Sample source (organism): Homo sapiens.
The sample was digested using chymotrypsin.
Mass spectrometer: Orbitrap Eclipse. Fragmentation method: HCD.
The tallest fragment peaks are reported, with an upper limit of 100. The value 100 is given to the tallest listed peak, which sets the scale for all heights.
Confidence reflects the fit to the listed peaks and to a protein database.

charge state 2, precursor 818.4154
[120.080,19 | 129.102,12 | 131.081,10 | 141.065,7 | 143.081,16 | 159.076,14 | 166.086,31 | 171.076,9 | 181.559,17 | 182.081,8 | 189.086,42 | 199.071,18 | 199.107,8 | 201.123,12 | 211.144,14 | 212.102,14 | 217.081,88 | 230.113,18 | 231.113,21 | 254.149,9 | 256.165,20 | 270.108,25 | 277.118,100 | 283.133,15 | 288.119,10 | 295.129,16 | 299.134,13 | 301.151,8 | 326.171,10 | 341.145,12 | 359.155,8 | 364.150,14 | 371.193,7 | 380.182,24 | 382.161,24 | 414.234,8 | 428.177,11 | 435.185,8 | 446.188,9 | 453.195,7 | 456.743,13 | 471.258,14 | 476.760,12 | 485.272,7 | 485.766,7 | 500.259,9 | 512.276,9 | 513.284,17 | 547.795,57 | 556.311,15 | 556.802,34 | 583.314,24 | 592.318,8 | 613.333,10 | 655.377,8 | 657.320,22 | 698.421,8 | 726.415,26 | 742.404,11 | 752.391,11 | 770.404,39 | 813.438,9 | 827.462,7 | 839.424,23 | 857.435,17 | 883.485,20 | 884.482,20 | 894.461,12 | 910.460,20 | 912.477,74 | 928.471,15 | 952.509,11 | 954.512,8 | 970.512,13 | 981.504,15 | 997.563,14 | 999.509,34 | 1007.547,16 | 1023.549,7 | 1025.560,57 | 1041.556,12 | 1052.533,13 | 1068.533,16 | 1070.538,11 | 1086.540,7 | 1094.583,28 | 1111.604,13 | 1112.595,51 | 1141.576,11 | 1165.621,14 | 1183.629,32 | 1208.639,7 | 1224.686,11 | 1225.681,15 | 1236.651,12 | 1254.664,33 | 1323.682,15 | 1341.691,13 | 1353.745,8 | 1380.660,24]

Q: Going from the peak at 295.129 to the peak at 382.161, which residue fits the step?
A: The residue matching the gap of 87.032 is serine (S), residue mass 87.032.

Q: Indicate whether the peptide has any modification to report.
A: Yes, record deamidation on N4.

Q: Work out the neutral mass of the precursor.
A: Evaluating 2 × (m/z − 1.00728) gives 1634.816 Da.

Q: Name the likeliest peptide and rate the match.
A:
#1 AALN[+0.9840]GKGLGEISAASEF, confident

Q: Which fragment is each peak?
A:
166.086 y1 +F
295.129 y2 +E
382.161 y3 +S
453.195 y4 +A
1380.660 y14
143.081 b2 +AA
256.165 b3 +L
371.193 b4 +N[+0.9840]
556.311 b6 +GK
613.333 b7 +G
726.415 b8 +L
912.477 b10 +GE
456.743 b10++
1025.560 b11 +I
513.284 b11++
1112.595 b12 +S
556.802 b12++
1183.629 b13 +A
592.318 b13++
1254.664 b14 +A
1341.691 b15 +S
277.118 y2-H2O
364.150 y3-H2O
435.185 y4-H2O
894.461 b10-H2O
1007.547 b11-H2O
1094.583 b12-H2O
547.795 b12-H2O++
1165.621 b13-H2O
583.314 b13-H2O++
1236.651 b14-H2O
1323.682 b15-H2O
698.421 a8
884.482 a10
997.563 a11
131.081 internal SA-CO
141.065 internal SA-H2O
159.076 internal SA
189.086 internal SE-CO
199.071 internal SE-H2O
201.123 internal IS
212.102 internal SAA-H2O
217.081 internal SE
230.113 internal SAA
270.108 internal ASE-H2O
288.119 internal ASE
301.151 internal N[+0.9840]GK
359.155 internal AASE
414.234 internal LN[+0.9840]GK
120.080 immonium F

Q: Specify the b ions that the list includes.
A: b2, b3, b4, b6, b7, b8, b10, b11, b12, b13, b14 and b15.